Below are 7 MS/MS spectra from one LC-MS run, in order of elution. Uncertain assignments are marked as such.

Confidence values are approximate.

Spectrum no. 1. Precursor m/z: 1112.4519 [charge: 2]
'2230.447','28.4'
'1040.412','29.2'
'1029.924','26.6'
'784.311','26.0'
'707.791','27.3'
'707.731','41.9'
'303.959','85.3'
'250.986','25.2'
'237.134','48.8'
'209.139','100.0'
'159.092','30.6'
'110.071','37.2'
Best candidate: HVDSSEESLDSDDDC(+57.02)SLWK, uncertain
Observed mass: 2222.889 Da
Fragment assignments: 237.13 b2, 784.31 b7, 209.14 a2, 110.07 H immonium, 159.09 W immonium

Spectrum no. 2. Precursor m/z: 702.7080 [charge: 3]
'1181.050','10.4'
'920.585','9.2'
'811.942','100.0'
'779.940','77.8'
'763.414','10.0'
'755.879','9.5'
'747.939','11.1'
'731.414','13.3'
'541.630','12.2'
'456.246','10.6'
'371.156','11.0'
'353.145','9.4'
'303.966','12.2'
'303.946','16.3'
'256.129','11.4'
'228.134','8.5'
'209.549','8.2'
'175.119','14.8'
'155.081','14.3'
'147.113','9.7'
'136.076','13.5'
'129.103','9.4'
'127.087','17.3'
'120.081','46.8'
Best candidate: GPTDLPPM(+15.99)PVTKPIQM(+15.99)VPR, probable
Error: +0.4 ppm
Observed mass: 2105.102 Da
Fragment assignments: 175.12 y1, 763.41 y13 2+, 811.94 y14 2+, 155.08 b2, 256.13 b3, 371.16 b4, 731.41 y13-CH4SO 2+, 779.94 y14-CH4SO 2+, 353.15 b4-H2O, 127.09 a2, 228.13 a3

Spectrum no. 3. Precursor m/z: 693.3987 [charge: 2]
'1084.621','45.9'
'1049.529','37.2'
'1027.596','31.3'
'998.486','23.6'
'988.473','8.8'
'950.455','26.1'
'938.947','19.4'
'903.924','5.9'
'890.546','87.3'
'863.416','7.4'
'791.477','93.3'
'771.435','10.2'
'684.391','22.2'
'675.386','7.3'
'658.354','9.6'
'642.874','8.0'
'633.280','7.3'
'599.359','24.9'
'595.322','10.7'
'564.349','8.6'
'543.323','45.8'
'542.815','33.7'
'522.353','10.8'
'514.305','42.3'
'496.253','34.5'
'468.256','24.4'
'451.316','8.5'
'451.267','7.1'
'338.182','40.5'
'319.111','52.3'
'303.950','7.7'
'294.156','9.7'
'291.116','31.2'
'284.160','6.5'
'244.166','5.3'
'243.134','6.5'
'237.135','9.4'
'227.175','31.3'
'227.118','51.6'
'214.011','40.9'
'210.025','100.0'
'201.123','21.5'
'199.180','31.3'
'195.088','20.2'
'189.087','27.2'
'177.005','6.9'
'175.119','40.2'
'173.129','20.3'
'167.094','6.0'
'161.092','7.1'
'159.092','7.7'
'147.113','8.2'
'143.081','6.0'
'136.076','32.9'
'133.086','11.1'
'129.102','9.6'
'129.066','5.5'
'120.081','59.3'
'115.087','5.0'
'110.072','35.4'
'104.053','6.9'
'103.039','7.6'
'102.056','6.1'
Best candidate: TSIGHVVQLLYR, secure
Error: +0.1 ppm
Observed mass: 1384.783 Da
Fragment assignments: 175.12 y1, 338.18 y2, 451.27 y3, 564.35 y4, 791.48 y6, 890.55 y7, 1027.60 y8, 514.31 y8 2+, 1084.62 y9, 542.82 y9 2+, 599.36 y10 2+, 642.87 y11 2+, 189.09 b2, 496.25 b5, 595.32 b6, 675.39 y5-NH3, 284.16 b3-H2O, 161.09 a2, 468.26 a5, 684.39 p-H2O 2+, 167.09 GH-CO internal, 173.13 SI-CO internal, 195.09 GH internal, 199.18 LL-CO internal, 201.12 SI internal, 227.18 LL internal, 237.14 HV internal, 294.16 GHV internal, 110.07 H immonium, 136.08 Y immonium

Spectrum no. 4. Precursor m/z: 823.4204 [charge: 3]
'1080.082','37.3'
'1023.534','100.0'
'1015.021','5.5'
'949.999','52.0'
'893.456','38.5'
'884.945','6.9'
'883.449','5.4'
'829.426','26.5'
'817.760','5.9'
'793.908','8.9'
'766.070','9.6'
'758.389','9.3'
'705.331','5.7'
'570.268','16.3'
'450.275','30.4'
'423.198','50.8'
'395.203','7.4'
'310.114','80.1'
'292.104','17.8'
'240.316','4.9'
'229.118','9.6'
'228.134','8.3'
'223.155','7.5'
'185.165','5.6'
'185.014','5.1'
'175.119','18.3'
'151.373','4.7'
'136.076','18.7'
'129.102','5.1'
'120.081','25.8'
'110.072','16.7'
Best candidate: GDHIFLQAAEGSVEDIRDIVQR, probable
Error: -2.5 ppm
Observed mass: 2467.239 Da
Fragment assignments: 175.12 y1, 450.28 y7 2+, 758.39 y13 2+, 793.91 y14 2+, 829.43 y15 2+, 893.46 y16 2+, 950.00 y17 2+, 1023.53 y18 2+, 1080.08 y19 2+, 766.07 y20 3+, 310.11 b3, 423.20 b4, 570.27 b5, 884.95 y16-NH3 2+, 1015.02 y18-NH3 2+, 292.10 b3-H2O, 395.20 a4, 228.13 VQ internal, 229.12 VE internal, 110.07 H immonium, 120.08 F immonium

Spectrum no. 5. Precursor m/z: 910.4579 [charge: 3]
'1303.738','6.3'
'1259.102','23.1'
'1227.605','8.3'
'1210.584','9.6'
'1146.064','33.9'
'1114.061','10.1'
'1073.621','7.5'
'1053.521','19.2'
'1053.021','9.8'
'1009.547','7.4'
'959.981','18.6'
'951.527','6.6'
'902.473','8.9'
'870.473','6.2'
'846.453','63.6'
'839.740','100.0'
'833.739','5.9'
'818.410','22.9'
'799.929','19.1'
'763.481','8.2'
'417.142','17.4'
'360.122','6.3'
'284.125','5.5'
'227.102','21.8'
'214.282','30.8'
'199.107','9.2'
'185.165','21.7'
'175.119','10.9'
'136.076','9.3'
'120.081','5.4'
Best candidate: IVPEGEWDQFM(+15.99)ESLREPLPATLR, probable
Error: -0.4 ppm
Observed mass: 2728.352 Da
Fragment assignments: 175.12 y1, 902.47 y15 2+, 959.98 y16 2+, 1053.02 y17 2+, 1146.06 y19 2+, 1210.58 y20 2+, 1259.10 y21 2+, 839.74 y21 3+, 870.47 y15-CH4SO 2+, 1114.06 y19-CH4SO 2+, 185.17 a2, 284.13 PEG internal, 120.08 F immonium, 1053.52 y17 2+ isotope

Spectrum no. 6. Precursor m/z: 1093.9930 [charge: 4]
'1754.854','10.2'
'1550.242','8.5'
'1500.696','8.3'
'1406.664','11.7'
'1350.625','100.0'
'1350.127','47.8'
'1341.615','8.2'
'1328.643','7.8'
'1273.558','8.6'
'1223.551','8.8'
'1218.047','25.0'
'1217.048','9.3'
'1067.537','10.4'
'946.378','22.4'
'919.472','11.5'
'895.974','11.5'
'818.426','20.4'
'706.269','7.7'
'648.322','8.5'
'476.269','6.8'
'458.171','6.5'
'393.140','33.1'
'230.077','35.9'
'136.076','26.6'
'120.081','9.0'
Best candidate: NDYEM(+15.99)TFNNETSVLPC(+57.02)EDGHHLPTVQFDFTGIGDLESK, probable
Error: +4.9 ppm
Observed mass: 4371.943 Da
Fragment assignments: 476.27 y4, 648.32 y6, 818.43 y8, 919.47 y9, 1328.64 y12, 1350.13 y24 2+, 1406.66 y25 2+, 1550.24 y28 2+, 230.08 b2, 393.14 b3, 1341.62 y24-NH3 2+, 706.27 b6-CH4SO, 120.08 F immonium, 136.08 Y immonium, 1350.63 y24 2+ isotope

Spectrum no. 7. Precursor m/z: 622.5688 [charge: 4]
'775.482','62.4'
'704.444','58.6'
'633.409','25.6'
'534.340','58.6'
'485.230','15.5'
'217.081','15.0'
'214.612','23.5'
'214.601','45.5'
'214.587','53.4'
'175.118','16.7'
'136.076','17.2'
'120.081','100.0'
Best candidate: SENLGQGDKADYFSTVAAVVFLR, probable
Error: +0.8 ppm
Observed mass: 2486.246 Da
Fragment assignments: 175.12 y1, 534.34 y4, 633.41 y5, 704.44 y6, 775.48 y7, 217.08 b2, 120.08 F immonium, 136.08 Y immonium

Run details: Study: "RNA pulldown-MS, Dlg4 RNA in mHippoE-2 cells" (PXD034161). Organism of origin: Mus musculus. Sample conditions: strain: mHippoE-2; material: hippocampal cell line lysate; extract: RNA pulldown, streptavidin-agarose, biotin elution. Digestion: trypsin. What were the spectra measured on? Q Exactive HF.